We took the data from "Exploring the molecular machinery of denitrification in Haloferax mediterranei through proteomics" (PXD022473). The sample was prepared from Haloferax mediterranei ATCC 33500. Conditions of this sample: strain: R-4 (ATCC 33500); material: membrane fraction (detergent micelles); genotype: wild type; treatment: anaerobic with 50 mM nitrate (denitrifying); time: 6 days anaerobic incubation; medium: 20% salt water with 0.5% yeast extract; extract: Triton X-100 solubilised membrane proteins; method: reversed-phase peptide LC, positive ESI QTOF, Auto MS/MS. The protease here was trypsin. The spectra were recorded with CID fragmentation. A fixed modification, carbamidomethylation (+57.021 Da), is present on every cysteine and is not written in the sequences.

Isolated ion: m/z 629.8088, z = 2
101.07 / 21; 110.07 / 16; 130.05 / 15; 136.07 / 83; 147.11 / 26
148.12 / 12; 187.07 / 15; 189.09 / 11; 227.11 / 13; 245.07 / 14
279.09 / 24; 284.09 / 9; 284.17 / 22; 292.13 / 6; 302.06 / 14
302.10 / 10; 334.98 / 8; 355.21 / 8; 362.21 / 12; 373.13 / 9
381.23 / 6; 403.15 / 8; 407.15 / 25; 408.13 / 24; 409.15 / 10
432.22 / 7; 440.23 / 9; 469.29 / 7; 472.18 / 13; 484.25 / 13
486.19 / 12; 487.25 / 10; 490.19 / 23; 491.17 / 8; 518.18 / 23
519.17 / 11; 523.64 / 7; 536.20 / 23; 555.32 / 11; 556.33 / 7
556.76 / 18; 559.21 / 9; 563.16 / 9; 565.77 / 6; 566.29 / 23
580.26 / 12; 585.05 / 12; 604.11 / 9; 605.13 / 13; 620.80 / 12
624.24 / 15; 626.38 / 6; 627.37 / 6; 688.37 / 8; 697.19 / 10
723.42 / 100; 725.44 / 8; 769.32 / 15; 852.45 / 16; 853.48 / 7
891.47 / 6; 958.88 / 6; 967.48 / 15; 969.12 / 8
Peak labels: 723.42 (y7) | 136.07 (imm. Y) | 147.11 (y1) | 407.15 (b4) | 518.18 (b5-H2O) | 536.20 (b5) | 284.17 (y2) | 556.76 (b11(2+)) | 852.45 (y8) | 110.07 (imm. H) | 967.48 (y9) | 484.25 (y9(2+)) | 620.80 (precursor-H2O(2+)) | 362.21 (y7(2+)) | 555.32 (y5) | 355.21 (y3) | 292.13 (b3) | 565.77 (y10(2+))
Candidate peptides:
- GAYDEPASIAHK, very high, 99%
Mods: none; Elemental formula: C55H83N15O19; Mass error: +3.2 ppm; Share of listed intensity explained: 46%; Bond coverage: 8 of 11; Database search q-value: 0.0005; Organism: Haloferax mediterranei; Observed mass: 1257.603 Da; Residues whose order the peaks leave open: G1-A2, P6-A7, S8-I9